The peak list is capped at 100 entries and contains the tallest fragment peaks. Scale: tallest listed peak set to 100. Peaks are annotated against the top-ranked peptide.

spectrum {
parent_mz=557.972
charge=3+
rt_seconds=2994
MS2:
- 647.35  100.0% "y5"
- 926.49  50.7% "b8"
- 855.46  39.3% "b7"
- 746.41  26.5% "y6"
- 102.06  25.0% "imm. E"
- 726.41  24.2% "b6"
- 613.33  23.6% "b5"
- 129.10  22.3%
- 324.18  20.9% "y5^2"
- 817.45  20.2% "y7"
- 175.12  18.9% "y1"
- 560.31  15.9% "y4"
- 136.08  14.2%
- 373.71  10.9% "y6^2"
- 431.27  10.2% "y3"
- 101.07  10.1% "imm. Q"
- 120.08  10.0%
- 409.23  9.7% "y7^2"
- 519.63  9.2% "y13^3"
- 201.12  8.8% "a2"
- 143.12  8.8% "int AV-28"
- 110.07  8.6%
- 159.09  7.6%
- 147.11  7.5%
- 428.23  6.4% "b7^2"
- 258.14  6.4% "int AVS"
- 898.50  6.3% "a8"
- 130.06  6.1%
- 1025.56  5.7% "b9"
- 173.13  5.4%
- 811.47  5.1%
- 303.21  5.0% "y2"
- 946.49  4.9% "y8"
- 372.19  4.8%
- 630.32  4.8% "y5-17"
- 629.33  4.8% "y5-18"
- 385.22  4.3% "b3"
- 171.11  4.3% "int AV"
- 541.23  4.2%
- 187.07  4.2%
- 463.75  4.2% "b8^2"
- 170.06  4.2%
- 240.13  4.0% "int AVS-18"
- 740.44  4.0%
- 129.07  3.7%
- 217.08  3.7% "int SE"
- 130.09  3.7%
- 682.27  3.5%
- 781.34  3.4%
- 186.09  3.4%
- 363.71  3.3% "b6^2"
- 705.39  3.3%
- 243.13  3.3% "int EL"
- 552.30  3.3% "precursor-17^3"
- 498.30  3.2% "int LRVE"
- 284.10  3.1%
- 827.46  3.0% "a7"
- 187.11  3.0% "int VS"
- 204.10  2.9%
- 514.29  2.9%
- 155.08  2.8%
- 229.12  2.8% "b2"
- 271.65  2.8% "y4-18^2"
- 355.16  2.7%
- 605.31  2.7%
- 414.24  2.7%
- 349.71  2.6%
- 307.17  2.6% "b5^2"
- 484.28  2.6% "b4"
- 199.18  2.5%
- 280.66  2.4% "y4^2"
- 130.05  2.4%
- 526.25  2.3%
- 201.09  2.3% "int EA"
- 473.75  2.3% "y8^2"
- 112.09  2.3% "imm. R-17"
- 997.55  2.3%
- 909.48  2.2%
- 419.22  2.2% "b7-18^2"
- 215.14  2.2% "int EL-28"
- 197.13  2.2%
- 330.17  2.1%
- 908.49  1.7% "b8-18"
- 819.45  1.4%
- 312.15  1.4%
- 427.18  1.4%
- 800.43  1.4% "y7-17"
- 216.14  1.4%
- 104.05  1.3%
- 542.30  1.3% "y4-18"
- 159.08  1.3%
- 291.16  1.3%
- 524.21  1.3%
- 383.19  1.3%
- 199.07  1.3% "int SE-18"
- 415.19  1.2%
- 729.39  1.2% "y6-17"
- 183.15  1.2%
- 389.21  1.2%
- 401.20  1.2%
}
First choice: DLRVELEAVSEQKR, secure
Mods: none; Theoretical neutral mass: 1670.8951 Da; Cleavages seen: 13 of 13; Protein's organism: Homo sapiens; Precursor neutral mass: 1670.894 Da

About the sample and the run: The sample was taken from Homo sapiens. The sample: material: ejaculated spermatozoa. The protease here was trypsin. Fragmentation by HCD.